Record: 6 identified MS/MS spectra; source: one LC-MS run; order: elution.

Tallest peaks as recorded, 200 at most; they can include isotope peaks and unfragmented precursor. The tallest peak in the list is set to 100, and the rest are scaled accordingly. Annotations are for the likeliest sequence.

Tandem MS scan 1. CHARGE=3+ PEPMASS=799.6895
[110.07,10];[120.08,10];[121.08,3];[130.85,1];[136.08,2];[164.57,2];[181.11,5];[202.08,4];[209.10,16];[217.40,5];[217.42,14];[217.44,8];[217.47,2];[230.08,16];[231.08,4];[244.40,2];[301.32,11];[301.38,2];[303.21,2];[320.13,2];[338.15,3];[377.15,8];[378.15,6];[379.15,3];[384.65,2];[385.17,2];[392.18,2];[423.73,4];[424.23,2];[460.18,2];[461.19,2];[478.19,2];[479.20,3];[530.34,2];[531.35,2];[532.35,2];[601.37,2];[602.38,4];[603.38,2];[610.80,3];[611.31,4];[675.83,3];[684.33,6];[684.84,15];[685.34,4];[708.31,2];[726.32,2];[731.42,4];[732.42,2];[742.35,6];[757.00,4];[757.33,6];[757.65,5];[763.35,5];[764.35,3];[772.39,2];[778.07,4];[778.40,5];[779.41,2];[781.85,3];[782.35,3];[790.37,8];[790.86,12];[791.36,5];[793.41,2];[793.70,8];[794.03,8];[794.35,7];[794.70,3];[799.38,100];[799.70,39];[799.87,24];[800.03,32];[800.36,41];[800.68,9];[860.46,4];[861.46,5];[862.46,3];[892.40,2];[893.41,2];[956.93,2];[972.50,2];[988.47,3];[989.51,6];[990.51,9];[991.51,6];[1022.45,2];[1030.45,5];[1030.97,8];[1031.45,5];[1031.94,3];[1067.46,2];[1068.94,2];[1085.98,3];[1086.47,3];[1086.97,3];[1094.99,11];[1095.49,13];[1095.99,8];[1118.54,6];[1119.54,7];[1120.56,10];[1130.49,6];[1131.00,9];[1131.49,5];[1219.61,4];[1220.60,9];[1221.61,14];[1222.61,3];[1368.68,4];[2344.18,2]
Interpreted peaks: 423.73 y6^2, 892.40 y15^2, 956.93 y16^2, 1030.45 y17^2, 1094.99 y18^2, 1130.49 y19^2, 209.10 b2, 338.15 b3, 1085.98 y18-H2O^2, 320.13 b3-H2O, 181.11 a2, 110.07 imm(H), 120.08 imm(F), 136.08 imm(Y), 424.23 y6^2 13C, 1086.47 y18-H2O^2 13C, 1086.97 y18-H2O^2 13C2, 1095.49 y18^2 13C, 1095.99 y18^2 13C2, 1131.00 y19^2 13C, 1131.49 y19^2 13C2
Interpretation: HAEFESQCAQYAADRREEEK
Posterior probability: 90%
Next best: none
Mods: none
Formula: C99H149N31O37S
Bond coverage: 6 of 19
Protein match: Neurobeachin (Nbea, Q9EPN1)

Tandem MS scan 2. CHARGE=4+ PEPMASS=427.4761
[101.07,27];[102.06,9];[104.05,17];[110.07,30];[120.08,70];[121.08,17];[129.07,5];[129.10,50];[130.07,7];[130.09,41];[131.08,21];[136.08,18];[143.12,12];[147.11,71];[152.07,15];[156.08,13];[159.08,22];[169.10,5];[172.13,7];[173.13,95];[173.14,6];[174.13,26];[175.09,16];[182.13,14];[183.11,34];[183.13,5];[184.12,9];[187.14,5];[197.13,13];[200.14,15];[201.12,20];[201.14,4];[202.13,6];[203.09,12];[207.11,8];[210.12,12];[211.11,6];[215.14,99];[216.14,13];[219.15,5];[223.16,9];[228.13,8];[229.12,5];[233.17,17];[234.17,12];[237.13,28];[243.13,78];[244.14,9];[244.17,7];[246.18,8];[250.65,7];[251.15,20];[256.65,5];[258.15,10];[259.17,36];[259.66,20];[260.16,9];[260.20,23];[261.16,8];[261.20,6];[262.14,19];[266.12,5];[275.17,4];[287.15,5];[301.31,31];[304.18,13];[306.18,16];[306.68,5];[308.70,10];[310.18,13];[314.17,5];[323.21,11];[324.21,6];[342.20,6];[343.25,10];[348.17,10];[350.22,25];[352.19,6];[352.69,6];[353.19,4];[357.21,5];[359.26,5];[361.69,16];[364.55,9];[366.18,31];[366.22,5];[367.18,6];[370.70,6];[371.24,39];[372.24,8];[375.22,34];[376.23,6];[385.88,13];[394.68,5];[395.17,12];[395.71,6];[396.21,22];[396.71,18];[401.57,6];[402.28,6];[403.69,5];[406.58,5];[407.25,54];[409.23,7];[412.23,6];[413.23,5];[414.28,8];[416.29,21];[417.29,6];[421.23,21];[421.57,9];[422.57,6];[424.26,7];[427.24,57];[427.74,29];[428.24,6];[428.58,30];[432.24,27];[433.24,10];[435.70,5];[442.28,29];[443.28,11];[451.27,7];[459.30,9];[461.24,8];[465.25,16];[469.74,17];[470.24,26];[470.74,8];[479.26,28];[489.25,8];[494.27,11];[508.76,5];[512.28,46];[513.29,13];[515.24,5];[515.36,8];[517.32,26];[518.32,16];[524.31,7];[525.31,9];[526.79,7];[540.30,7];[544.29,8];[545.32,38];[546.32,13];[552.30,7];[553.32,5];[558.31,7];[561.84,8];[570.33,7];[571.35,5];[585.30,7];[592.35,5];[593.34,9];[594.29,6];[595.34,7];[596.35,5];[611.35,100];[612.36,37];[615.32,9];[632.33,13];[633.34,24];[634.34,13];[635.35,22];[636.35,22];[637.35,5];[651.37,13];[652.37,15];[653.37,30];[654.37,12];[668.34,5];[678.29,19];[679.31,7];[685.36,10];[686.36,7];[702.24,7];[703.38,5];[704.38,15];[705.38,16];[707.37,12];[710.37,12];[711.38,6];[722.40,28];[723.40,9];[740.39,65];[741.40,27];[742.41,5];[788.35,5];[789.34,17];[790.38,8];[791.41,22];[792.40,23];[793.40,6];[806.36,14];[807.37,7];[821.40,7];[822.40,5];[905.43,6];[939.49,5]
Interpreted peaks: 147.11 y1, 275.17 y2, 412.23 y3, 515.24 y4, 678.29 y5, 806.36 y6, 403.69 y6^2, 905.43 y7, 304.18 b2, 432.24 b3, 545.32 b4, 451.27 b8^2, 129.10 y1-H2O, 130.09 y1-NH3, 258.15 y2-NH3, 789.34 y6-NH3, 395.17 y6-NH3^2, 287.15 b2-NH3, 357.21 b6-H2O^2, 101.07 imm(Q), 110.07 imm(H), 120.08 imm(F), 136.08 imm(Y), 121.08 imm(F) 13C, 433.24 b3 13C, 546.32 b4 13C, 807.37 y6 13C
Interpretation: FRQIVSAVQYCHQK
Posterior probability: 90%
Next best: none
Mods: none
Formula: C76H119N23O20S
Bond coverage: 10 of 13

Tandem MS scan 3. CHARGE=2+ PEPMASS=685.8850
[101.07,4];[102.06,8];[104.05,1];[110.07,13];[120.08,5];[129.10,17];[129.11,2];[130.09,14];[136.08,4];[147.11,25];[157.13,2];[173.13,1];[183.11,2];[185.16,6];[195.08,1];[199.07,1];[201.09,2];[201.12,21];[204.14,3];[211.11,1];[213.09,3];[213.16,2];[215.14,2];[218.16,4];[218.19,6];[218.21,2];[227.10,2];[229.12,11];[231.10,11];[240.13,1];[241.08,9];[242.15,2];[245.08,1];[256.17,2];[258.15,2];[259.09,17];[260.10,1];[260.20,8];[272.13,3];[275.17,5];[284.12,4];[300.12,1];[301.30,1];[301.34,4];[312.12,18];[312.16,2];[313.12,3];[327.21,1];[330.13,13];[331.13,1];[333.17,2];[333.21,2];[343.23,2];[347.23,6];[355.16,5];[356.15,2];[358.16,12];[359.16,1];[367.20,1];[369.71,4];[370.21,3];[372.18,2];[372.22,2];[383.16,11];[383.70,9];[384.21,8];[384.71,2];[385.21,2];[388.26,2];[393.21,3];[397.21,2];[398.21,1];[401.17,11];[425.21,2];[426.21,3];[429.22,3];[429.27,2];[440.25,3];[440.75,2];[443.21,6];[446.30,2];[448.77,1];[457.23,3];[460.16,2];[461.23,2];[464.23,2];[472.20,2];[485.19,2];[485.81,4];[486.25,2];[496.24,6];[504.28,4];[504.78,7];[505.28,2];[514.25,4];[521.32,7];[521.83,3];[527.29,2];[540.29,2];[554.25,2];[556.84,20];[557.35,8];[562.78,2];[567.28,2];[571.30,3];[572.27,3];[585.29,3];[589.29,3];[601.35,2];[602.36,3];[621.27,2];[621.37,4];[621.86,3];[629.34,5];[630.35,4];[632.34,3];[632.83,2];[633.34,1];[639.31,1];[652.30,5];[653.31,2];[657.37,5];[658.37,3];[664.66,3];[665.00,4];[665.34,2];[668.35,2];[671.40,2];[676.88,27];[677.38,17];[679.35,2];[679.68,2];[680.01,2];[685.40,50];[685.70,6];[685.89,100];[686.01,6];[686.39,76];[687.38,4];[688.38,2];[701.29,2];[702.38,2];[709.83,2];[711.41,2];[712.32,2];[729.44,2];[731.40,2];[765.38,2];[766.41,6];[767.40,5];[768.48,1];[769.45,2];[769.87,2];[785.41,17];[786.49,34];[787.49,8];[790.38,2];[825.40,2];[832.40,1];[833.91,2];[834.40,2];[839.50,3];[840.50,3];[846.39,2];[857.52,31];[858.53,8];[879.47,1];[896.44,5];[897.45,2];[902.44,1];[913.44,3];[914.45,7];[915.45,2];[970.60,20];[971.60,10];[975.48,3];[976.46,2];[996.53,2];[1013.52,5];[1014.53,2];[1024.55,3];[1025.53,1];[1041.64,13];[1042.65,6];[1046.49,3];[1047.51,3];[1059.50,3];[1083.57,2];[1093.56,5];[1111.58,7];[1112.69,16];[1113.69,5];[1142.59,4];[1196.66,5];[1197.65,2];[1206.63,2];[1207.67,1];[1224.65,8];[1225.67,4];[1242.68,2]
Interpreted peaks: 147.11 y1, 260.20 y2, 347.23 y3, 446.30 y4, 786.49 y7, 857.52 y8, 429.27 y8^2, 970.60 y9, 485.81 y9^2, 1041.64 y10, 521.32 y10^2, 1112.69 y11, 556.84 y11^2, 621.37 y12^2, 259.09 b2, 330.13 b3, 401.17 b4, 514.25 b5, 585.29 b6, 1024.55 b10, 1111.58 b11, 1224.65 b12, 129.10 y1-H2O, 130.09 y1-NH3, 768.48 y7-H2O, 769.45 y7-NH3, 839.50 y8-H2O, 241.08 b2-H2O, 312.12 b3-H2O, 383.16 b4-H2O, 496.24 b5-H2O, 567.28 b6-H2O, 1093.56 b11-H2O, 102.06 a1, 231.10 a2, 486.25 a5, 1196.66 a12, 676.88 precursor-H2O^2, 685.89 precursor^2, 173.13 int SL-CO, 183.11 int SL-H2O, 201.09 int EA, 201.12 int SL, 256.17 int AAL, 272.13 int EAA, 327.21 int AALA, 385.21 int EAAL, 527.29 int PRSVS, 129.11 imm(R), 260.10 b2 13C, 313.12 b3-H2O 13C, 331.13 b3 13C, 521.83 y10^2 13C, 557.35 y11^2 13C, 621.86 y12^2 13C, 677.38 precursor-H2O^2 13C, 686.39 precursor^2 13C, 787.49 y7 13C, 858.53 y8 13C, 971.60 y9 13C, 1042.65 y10 13C, 1113.69 y11 13C
Interpretation: EEAALAPRSVSLK
Posterior probability: 99%
Next best: none
Mods: none
Formula: C59H103N17O20
Bond coverage: 10 of 12
Protein match: Glutamate receptor ionotropic, NMDA 2B (Grin2b, Q01097)

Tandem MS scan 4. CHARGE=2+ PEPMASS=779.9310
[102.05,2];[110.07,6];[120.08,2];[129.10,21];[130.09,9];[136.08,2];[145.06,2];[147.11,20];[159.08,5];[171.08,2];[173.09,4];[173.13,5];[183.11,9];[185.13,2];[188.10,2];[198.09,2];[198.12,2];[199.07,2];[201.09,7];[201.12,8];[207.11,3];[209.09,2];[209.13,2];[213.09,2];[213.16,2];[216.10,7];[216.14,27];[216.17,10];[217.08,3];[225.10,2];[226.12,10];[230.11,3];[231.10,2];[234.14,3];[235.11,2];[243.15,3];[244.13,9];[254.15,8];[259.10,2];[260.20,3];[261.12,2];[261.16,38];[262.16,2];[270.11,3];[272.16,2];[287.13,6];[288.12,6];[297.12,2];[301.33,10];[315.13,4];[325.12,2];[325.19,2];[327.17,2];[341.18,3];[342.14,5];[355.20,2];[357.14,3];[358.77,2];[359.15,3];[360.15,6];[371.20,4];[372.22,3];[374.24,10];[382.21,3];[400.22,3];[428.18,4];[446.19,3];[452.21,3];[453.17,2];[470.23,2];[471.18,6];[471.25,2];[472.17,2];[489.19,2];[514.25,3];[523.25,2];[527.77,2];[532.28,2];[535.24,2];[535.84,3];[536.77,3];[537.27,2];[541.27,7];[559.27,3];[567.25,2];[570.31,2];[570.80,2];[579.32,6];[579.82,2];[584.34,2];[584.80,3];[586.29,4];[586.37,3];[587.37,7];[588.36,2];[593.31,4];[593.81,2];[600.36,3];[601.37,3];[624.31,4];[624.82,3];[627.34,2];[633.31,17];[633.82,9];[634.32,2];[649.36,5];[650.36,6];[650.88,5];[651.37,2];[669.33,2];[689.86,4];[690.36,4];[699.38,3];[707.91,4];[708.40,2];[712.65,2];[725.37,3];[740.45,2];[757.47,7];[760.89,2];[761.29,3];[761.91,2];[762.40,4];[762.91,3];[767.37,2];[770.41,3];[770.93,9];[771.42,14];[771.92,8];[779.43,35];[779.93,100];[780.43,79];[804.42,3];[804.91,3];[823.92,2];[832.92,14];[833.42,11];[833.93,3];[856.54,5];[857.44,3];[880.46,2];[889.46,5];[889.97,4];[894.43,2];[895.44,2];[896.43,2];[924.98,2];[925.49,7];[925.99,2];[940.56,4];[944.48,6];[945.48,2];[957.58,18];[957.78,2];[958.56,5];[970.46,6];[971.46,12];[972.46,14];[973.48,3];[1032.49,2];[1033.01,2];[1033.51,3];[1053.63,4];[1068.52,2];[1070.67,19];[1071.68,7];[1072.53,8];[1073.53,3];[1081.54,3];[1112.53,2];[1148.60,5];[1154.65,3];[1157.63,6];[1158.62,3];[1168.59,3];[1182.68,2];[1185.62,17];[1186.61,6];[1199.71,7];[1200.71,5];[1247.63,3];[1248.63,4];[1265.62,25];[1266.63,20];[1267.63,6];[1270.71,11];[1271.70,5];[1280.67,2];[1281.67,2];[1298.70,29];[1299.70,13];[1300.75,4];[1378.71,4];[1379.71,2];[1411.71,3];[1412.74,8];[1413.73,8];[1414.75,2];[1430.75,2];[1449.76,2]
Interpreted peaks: 147.11 y1, 261.16 y2, 374.24 y3, 601.37 y5, 757.47 y6, 856.54 y7, 957.58 y8, 1070.67 y9, 535.84 y9^2, 1199.71 y10, 600.36 y10^2, 1300.75 y11, 650.88 y11^2, 707.91 y12^2, 145.06 b2, 259.10 b3, 360.15 b4, 489.19 b5, 1072.53 b10, 536.77 b10^2, 1185.62 b11, 593.31 b11^2, 1298.70 b12, 1412.74 b13, 129.10 y1-H2O, 130.09 y1-NH3, 243.15 y2-H2O, 244.13 y2-NH3, 584.34 y5-NH3, 740.45 y6-NH3, 940.56 y8-NH3, 1053.63 y9-NH3, 1182.68 y10-NH3, 699.38 y12-NH3^2, 342.14 b4-H2O, 471.18 b5-H2O, 527.77 b10-H2O^2, 1168.59 b11-NH3, 584.80 b11-NH3^2, 1281.67 b12-NH3, 1157.63 a11, 1270.71 a12, 770.93 precursor-H2O^2, 771.42 precursor-NH3^2, 779.93 precursor^2, 102.05 imm(E), 262.16 y2 13C, 537.27 b10^2 13C, 708.40 y12^2 13C, 771.92 precursor-NH3^2 13C, 780.43 precursor^2 13C, 1071.68 y9 13C, 1073.53 b10 13C, 1200.71 y10 13C, 1299.70 b12 13C
Interpretation: GSNTELTVRNIINK
Posterior probability: 99%
Next best: none
Mods: none
Formula: C65H115N21O23
Bond coverage: 12 of 13
Protein match: Neural cell adhesion molecule 2 (Ncam2, O35136)
Looks chimeric with: LSASEALGSAALPSHSSAISQHSK (3+), giving 201.12 b2, 234.14 y2, 272.16 b3, 371.20 y3, 559.27 b6, 770.41 y7, 857.44 y8, 944.48 y9, 1081.54 y10, 1265.62 y12, 1378.71 y13

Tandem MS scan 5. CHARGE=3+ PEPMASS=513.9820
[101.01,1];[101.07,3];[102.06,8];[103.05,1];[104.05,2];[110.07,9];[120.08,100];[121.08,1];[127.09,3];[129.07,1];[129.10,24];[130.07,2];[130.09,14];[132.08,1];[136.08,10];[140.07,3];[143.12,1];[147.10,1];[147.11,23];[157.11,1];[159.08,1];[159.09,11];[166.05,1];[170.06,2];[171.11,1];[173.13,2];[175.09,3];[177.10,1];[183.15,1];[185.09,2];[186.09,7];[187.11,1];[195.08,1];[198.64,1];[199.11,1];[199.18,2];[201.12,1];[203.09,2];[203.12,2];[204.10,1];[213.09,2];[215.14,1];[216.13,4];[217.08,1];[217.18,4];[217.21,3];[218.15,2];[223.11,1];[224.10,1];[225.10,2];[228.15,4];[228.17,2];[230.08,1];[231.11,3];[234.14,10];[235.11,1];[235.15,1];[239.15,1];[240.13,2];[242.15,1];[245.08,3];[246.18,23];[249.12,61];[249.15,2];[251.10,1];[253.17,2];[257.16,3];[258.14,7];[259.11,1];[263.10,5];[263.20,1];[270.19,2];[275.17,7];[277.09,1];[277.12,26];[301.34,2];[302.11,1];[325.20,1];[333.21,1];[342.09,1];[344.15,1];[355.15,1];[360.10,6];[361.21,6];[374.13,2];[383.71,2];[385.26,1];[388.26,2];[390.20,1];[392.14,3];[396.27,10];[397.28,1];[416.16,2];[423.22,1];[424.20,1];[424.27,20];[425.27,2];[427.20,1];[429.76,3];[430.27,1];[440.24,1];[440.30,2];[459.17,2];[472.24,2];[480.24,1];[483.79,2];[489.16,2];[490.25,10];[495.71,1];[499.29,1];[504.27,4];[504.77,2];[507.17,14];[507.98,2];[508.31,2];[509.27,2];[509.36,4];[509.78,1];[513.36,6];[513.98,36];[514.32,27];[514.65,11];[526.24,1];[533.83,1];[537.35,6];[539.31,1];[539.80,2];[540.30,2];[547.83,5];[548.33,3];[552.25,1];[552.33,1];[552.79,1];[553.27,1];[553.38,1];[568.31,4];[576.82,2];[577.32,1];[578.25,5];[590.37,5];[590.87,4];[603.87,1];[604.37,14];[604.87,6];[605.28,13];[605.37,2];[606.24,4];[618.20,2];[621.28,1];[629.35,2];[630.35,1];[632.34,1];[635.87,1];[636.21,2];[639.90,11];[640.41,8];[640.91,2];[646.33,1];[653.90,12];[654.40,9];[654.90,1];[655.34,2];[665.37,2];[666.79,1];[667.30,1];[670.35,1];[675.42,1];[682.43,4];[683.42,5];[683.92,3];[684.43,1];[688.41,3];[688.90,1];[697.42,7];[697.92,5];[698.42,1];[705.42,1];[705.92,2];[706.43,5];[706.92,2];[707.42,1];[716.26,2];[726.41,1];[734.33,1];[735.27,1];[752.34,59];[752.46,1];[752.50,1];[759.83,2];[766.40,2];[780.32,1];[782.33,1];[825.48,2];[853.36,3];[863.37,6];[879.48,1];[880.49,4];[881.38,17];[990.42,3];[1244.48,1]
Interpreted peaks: 147.11 y1, 234.14 y2, 333.21 y3, 429.76 y8^2, 635.87 y12^2, 270.19 b2, 440.30 b4, 553.38 b5, 682.43 b6, 483.79 b9^2, 547.83 b10^2, 604.37 b11^2, 653.90 b12^2, 697.42 b13^2, 129.10 y1-H2O, 130.09 y1-NH3, 216.13 y2-H2O, 215.14 y4-NH3^2, 705.42 y13-NH3^2, 253.17 b2-NH3, 127.09 b2-NH3^2, 539.31 b10-NH3^2, 688.41 b13-H2O^2, 688.90 b13-NH3^2, 507.98 precursor-H2O^3, 513.98 precursor^3, 101.07 imm(Q), 102.06 imm(E), 235.15 y2 13C, 430.27 y8^2 13C, 508.31 precursor-H2O^3 13C, 514.32 precursor^3 13C, 514.65 precursor^3 13C2, 548.33 b10^2 13C, 604.87 b11^2 13C, 605.37 b11^2 13C2, 654.40 b12^2 13C, 654.90 b12^2 13C2, 697.92 b13^2 13C, 698.42 b13^2 13C2, 705.92 y13-NH3^2 13C
Interpretation: IRGLLEAGRQLVSK
Posterior probability: 99%
Next best: none
Mods: none
Formula: C67H122N22O19
Bond coverage: 9 of 13
Protein match: Spectrin beta chain (Sptbn2, Q68FG2)
Looks chimeric with: RAPVIWDNIHANDYDQK (4+), giving 228.15 b2, 275.17 y2, 325.20 b3, 390.20 y3, 424.27 b4, 537.35 b5, 782.33 y6, 853.36 y7, 990.42 y8

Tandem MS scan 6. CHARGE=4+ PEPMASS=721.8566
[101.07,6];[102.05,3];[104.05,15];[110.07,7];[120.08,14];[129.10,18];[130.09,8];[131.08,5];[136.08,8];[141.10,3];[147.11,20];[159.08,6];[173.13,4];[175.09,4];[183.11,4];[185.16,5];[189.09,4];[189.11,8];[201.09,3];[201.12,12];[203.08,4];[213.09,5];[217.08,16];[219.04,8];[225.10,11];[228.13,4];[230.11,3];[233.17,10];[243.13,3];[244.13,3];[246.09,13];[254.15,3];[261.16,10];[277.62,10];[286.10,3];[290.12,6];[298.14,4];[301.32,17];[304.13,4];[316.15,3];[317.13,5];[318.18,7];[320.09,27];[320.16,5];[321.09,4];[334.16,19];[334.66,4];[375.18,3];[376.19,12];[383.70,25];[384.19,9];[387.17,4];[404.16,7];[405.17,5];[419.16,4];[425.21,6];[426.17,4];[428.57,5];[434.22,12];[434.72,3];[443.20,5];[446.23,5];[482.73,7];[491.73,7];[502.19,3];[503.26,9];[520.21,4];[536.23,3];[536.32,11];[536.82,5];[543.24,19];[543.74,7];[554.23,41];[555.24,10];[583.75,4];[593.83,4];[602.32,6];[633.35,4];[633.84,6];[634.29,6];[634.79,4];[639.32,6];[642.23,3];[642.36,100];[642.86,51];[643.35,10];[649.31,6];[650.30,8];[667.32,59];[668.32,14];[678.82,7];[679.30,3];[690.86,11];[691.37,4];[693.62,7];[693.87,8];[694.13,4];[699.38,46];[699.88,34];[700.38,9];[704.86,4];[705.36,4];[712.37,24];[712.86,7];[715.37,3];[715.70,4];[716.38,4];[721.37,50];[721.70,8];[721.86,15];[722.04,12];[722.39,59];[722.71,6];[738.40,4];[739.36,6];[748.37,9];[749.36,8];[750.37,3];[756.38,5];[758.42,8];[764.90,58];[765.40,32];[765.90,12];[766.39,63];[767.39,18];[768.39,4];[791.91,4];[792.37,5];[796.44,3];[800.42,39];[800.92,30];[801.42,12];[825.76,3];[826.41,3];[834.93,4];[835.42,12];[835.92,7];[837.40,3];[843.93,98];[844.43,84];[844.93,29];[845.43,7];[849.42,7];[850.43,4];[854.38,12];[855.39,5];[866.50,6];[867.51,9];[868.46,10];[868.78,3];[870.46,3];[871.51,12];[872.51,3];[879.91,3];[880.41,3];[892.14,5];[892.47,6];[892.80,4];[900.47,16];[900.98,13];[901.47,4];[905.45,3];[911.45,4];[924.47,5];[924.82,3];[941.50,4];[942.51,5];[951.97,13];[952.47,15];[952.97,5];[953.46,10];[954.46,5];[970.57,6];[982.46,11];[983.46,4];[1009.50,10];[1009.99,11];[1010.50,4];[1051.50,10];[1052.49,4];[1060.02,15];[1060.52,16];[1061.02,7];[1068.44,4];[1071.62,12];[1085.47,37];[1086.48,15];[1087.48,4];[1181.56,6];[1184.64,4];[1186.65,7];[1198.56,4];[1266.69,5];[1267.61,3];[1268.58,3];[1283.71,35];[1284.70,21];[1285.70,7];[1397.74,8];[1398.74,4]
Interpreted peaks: 147.11 y1, 261.16 y2, 131.08 y2^2, 318.18 y3, 446.23 y5, 503.26 y6, 602.32 y7, 758.42 y8, 871.51 y9, 970.57 y10, 1071.62 y11, 536.32 y11^2, 1186.65 y12, 593.83 y12^2, 1283.71 y13, 642.36 y13^2, 428.57 y13^3, 1397.74 y14, 699.38 y14^2, 764.90 y15^2, 800.42 y16^2, 843.93 y17^2, 900.47 y18^2, 951.97 y19^2, 1009.50 y20^2, 1060.02 y21^2, 225.10 b2, 426.17 b4, 554.23 b5, 277.62 b5^2, 667.32 b6, 334.16 b6^2, 766.39 b7, 383.70 b7^2, 434.22 b8^2, 982.46 b9, 491.73 b9^2, 1085.47 b10, 543.24 b10^2, 1198.56 b11, 678.82 b13^2, 129.10 y1-H2O, 130.09 y1-NH3, 244.13 y2-NH3, 1266.69 y13-NH3, 633.35 y13-H2O^2, 633.84 y13-NH3^2, 690.86 y14-NH3^2, 756.38 y15-NH3^2, 791.91 y16-NH3^2, 834.93 y17-H2O^2, 835.42 y17-NH3^2, 1051.50 y21-NH3^2, 649.31 b6-H2O, 748.37 b7-H2O, 749.36 b7-NH3, 375.18 b7-NH3^2, 849.42 b8-H2O, 425.21 b8-H2O^2, 482.73 b9-H2O^2, 1068.44 b10-NH3, 634.29 b12-H2O^2, 639.32 a6, 954.46 a9, 721.86 precursor^4, 159.08 int SA, 173.13 int VT-CO, 175.09 int AM-CO, 183.11 int VT-H2O, 189.09 int TD-CO, 201.12 int VT, 203.08 int AM, 213.09 int PD, 217.08 int TD, 219.04 int DC, 246.09 int MN, 290.12 int SAM, 298.14 int VTD-H2O, 304.13 int CIS, 316.15 int VTD, 317.13 int AMN, 320.09 int TDC, 404.16 int SAMN, 419.16 int VTDC, 101.07 imm(Q), 104.05 imm(M), 110.07 imm(H), 321.09 int TDC 13C, 334.66 b6^2 13C, 384.19 b7^2 13C, 434.72 b8^2 13C, 536.82 y11^2 13C, 543.74 b10^2 13C, 555.24 b5 13C, 634.79 b12-H2O^2 13C, 642.86 y13^2 13C, 668.32 b6 13C, 691.37 y14-NH3^2 13C, 699.88 y14^2 13C, 700.38 y14^2 13C2, 750.37 b7-NH3 13C, 765.40 y15^2 13C, 765.90 y15^2 13C2, 767.39 b7 13C, 768.39 b7 13C2, 800.92 y16^2 13C, 801.42 y16^2 13C2, 835.92 y17-NH3^2 13C, 844.43 y17^2 13C, 844.93 y17^2 13C2, 845.43 y17^2 13C3, 850.43 b8-H2O 13C, 900.98 y18^2 13C, 901.47 y18^2 13C2, 952.47 y19^2 13C, 983.46 b9 13C, 1009.99 y20^2 13C, 1010.50 y20^2 13C2, 1060.52 y21^2 13C, 1061.02 y21^2 13C2, 1086.48 b10 13C, 1087.48 b10 13C2, 1284.70 y13 13C, 1285.70 y13 13C2, 1398.74 y14 13C
Interpretation: SHSNQLVTDCISAMNPDTVLRVGGAGNK
Posterior probability: 99%
Next best: none
Mods: none
Formula: C118H198N38O42S2
Bond coverage: 24 of 27
Protein match: 3'(2'),5'-bisphosphate nucleotidase 1 (Bpnt1, Q9Z0S1)

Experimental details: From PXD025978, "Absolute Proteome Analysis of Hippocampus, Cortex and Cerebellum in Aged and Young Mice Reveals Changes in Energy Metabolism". The sample comes from Mus musculus. Cleavage enzyme: trypsin. Fragment spectra were generated by HCD and measured on Q Exactive HF.